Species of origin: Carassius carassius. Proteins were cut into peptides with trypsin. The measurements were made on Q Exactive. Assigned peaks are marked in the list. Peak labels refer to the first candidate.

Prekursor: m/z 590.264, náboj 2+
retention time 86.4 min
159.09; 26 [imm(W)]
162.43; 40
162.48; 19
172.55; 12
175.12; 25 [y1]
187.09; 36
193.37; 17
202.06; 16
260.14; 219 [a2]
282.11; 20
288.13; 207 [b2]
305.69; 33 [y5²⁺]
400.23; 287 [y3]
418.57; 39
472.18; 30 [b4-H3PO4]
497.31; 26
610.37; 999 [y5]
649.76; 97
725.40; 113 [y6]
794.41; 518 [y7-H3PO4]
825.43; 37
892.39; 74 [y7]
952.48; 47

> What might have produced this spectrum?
{"TWS[Phospho]DPLPQR": "near certain, 99%"}